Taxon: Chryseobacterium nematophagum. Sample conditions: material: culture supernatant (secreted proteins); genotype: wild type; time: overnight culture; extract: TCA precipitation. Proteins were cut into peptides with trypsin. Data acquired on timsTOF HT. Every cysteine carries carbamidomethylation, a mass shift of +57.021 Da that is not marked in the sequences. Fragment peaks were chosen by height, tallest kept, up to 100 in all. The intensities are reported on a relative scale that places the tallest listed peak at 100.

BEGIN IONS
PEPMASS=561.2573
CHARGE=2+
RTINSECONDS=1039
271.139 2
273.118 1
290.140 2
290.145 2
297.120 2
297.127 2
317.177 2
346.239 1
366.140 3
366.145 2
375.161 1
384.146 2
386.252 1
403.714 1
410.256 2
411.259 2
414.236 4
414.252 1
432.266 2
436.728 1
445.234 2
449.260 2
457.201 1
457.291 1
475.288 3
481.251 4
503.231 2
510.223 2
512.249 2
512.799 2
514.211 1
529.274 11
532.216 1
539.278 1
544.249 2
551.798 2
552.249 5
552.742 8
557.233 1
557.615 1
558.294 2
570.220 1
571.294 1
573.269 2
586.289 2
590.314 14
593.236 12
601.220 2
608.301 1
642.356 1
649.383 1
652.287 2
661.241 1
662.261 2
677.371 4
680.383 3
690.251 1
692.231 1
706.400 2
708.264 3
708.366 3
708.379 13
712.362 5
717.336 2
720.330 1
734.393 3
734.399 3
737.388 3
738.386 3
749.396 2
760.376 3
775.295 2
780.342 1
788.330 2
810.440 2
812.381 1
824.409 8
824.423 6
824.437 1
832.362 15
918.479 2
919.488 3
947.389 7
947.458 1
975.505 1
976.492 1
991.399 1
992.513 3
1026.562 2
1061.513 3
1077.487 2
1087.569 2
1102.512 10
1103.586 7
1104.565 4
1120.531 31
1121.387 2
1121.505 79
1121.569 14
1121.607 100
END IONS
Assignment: RGTVN[Deamidated]GMDDR, tentative
Neutral mass: 1120.500 Da
Peak labels: 273.118 is y2-NH3, 290.145 is y2, 297.120 is y5++, 386.252 is a4, 414.252 is b4, 512.249 is b5-NH3, 529.274 is b5, 552.249 is precursor-H2O++, 552.742 is precursor-NH3++, 586.289 is b6, 593.236 is y5, 690.251 is y6-H2O, 708.264 is y6, 717.336 is b7, 832.362 is b8, 947.389 is b9, 1121.505 is precursor